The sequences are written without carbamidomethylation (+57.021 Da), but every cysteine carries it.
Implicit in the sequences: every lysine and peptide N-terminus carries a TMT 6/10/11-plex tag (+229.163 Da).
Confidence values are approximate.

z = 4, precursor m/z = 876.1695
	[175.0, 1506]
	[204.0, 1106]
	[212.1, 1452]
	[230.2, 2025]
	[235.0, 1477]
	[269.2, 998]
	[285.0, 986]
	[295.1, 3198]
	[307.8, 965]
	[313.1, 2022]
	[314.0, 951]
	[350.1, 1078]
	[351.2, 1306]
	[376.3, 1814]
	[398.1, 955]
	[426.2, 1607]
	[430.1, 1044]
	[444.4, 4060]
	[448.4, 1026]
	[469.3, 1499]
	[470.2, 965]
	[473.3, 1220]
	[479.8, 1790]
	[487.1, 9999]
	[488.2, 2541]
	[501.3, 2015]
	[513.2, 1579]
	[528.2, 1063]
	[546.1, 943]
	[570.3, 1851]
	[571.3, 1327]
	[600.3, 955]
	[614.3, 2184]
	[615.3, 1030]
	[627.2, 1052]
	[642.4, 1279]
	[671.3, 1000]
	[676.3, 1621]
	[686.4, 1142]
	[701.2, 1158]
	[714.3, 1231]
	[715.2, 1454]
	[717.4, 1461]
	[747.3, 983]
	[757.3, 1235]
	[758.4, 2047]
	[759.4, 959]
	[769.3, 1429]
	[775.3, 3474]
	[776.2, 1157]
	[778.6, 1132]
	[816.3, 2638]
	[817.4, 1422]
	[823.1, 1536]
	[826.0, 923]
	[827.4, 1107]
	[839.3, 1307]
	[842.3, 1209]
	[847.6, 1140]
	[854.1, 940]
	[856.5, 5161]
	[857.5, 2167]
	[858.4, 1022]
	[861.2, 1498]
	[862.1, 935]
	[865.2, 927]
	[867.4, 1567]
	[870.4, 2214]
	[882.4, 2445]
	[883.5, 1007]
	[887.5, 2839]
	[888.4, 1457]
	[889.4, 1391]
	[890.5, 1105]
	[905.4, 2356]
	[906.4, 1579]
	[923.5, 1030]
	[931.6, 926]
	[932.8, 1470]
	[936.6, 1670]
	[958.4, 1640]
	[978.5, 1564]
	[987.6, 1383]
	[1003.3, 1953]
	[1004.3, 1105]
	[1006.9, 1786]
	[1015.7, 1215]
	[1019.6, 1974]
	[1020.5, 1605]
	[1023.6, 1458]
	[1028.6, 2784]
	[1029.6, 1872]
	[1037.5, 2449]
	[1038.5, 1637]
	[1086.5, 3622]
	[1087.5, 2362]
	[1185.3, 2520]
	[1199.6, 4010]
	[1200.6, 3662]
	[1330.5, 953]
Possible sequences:
  TVAISDAAQLPHDYCTTPGGTLFSTT(ph)PGGTR [75%]
  TVAISDAAQLPHDYCTTPGGTLFST(ph)TPGGTR [5%]
Protein: Eukaryotic translation initiation factor 4E-binding protein 2 (EIF4EBP2, Q13542)
Position in protein: 21-51
Measured neutral mass: 3500.649 Da
Interpreted peaks, assuming the first: 175.0: y1, 430.1: b2, 444.4: b7^2, 487.1: y5, 488.2: y5 13C, 614.3: b4, 615.3: b4 13C, 671.3: y7-H3PO4, 701.2: b5, 717.4: b12^2, 769.3: y7, 775.3: b13^2, 816.3: b6, 817.4: b6 13C, 839.3: y8-NH3, 856.5: b14^2, 887.5: b7, 888.4: b7 13C, 905.4: y9-H3PO4, 906.4: y9-H3PO4 13C, 936.6: b15^2, 958.4: b8, 1003.3: y9, 1004.3: y9 13C, 1037.5: b17^2, 1086.5: b9, 1087.5: b9 13C, 1199.6: b10, 1200.6: b10 13C, 1330.5: y14-H3PO4

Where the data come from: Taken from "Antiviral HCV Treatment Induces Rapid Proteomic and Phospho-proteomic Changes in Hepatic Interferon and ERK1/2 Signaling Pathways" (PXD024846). The sample comes from Homo sapiens. The spectra were recorded on Orbitrap Fusion. MS2 resolution: low (0.5 m/z tolerance).